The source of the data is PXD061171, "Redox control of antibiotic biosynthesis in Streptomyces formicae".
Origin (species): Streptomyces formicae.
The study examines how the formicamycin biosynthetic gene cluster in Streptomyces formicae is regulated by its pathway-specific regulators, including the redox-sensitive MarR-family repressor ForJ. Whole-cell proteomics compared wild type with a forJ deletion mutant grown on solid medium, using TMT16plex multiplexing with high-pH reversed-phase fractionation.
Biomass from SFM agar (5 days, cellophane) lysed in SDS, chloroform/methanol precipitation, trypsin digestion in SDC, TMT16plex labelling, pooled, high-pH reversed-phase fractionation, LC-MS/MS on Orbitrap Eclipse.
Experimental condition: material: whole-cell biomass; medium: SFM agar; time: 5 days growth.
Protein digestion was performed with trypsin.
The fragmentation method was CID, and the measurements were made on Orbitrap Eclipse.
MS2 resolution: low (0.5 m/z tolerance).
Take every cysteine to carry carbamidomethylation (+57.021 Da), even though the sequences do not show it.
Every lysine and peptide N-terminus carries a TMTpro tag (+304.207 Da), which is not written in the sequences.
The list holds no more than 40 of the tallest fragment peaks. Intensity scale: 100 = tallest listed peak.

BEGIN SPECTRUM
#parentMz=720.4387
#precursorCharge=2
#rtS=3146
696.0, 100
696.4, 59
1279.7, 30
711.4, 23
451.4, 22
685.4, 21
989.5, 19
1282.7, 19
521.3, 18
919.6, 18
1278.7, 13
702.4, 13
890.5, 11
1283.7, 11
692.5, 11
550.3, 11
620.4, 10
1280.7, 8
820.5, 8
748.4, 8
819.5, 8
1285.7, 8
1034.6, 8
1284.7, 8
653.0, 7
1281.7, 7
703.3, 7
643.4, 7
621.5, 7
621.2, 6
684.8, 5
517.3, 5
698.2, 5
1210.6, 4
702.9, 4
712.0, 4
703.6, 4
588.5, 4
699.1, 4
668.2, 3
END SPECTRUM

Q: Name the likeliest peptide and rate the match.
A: TDVQAAVK
ID confidence: 0.99

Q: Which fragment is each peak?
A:
451.4	y1
550.3	y2
692.5	y4
820.5	y5
919.6	y6
1034.6	y7
521.3	b2
620.4	b3
748.4	b4
819.5	b5
890.5	b6
989.5	b7
711.4	parent-H2O^2

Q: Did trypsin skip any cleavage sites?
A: No missed sites.